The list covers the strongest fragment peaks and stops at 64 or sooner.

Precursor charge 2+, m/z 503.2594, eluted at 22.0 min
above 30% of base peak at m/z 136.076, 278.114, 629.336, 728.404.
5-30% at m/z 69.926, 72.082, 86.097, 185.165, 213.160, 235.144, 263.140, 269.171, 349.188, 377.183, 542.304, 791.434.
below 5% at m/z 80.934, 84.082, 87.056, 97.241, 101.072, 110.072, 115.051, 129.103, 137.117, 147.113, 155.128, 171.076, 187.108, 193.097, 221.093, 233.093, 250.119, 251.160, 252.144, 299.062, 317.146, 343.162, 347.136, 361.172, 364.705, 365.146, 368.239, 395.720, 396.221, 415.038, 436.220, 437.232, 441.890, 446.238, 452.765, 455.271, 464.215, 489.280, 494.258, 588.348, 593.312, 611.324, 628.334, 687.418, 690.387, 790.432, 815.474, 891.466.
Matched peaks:
155.128	y1
269.171	y2
368.239	y3
455.271	y4
542.304	y5
629.336	y6
728.404	y7
364.705	y7++
891.466	y8
446.238	y8++
115.051	b2
278.114	b3
377.183	b4
464.215	b5
137.117	y1-H2O
251.160	y2-H2O
252.144	y2-NH3
263.140	y5-NH3++
611.324	y6-H2O
437.232	y8-H2O++
87.056	a2
250.119	a3
349.188	a4
436.220	a5
494.258	parent-H2O++
187.108	int(VS)
193.097	int(GY-CO)
221.093	int(GY)
361.172	int(VSSS)
72.082	imm V
136.076	imm Y
Proposed sequence: GGYVSSSVNK(+8)
Reliability: 0.99
Close rivals: none close
Modified residues: a heavy SILAC label on K10; Molecular formula: C36[13C]6H68N10[15N]2O16; Precursor error: +2.4 ppm; Bond coverage: 8 of 9; Protein's organism: Drosophila melanogaster

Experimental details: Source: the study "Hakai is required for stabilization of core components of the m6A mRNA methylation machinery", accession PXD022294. This sample is of Drosophila melanogaster origin. The protein sample was treated with trypsin for digestion. Fragmentation by HCD; spectra measured on Q Exactive Plus.